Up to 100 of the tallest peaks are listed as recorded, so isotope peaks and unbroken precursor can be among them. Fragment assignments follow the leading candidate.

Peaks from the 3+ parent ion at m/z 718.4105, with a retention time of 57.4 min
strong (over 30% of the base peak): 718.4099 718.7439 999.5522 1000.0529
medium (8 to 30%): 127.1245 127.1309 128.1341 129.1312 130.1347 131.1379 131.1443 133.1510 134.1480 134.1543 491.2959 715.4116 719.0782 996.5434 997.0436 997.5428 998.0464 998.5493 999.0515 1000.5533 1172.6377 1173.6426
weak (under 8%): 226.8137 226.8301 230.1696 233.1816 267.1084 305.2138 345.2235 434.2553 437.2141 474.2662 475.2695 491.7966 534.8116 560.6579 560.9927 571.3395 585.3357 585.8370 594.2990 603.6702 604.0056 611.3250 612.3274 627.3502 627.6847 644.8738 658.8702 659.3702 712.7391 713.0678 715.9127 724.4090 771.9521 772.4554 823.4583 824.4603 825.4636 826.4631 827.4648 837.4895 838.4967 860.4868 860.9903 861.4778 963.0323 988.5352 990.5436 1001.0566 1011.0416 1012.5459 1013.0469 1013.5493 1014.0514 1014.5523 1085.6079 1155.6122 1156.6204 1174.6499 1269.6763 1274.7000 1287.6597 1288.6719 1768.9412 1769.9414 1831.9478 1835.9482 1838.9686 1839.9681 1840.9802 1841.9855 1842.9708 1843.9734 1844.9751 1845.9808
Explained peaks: 127.1245 (reporter), 127.1309 (reporter), 128.1341 (reporter), 129.1312 (reporter), 130.1347 (reporter), 131.1379 (reporter), 131.1443 (reporter), 133.1510 (reporter), 134.1480 (reporter), 134.1543 (reporter), 305.2138 (whole tag), 345.2235 (y3), 434.2553 (b1), 437.2141 (internal HEAV), 474.2662 (y4), 475.2695 (y4 iso1), 491.2959 (b3^2), 491.7966 (b3^2 iso1), 534.8116 (b4^2), 585.3357 (b5^2), 585.8370 (b5^2 iso1), 594.2990 (y5-NH3), 611.3250 (y5), 612.3274 (y5 iso1), 658.8702 (b6^2), 659.3702 (b6^2 iso1), 712.7391 (precursor-NH3^3), 713.0678 (precursor-NH3^3 iso1), 715.4116 (b7^2), 715.9127 (b7^2 iso1), 718.4099 (precursor^3), 718.7439 (precursor^3 iso1), 719.0782 (precursor^3 iso2), 724.4090 (y6), 771.9521 (b8^2), 772.4554 (b8^2 iso1), 837.4895 (y7), 838.4967 (y7 iso1), 860.4868 (y12^2), 860.9903 (y12^2 iso1), 1085.6079 (y9), 1155.6122 (y10-NH3), 1156.6204 (y10-NH3 iso1), 1172.6377 (y10), 1173.6426 (y10 iso1), 1174.6499 (y10 iso2), 1287.6597 (y11), 1288.6719 (y11 iso1)
Best match: [TMTpro]-EK[TMTpro]DSTFIIHEAVR - near certain
Modified residues: a TMTpro tag on the N-terminus and a TMTpro tag on K2; Calculated monoisotopic mass: 2152.2137 Da; Matched intensity: 58%; Bonds covered: 10 of 12; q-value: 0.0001; Protein match: Large ribosomal subunit protein uL13 (rplM, Q6MQH5); Position in protein: 94-106; Species: Bdellovibrio bacteriovorus

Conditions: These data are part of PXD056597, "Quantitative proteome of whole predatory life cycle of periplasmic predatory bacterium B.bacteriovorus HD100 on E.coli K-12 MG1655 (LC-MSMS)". This one is from Bdellovibrio bacteriovorus HD100. The sample was digested using trypsin. MS instrument: Orbitrap Fusion Lumos.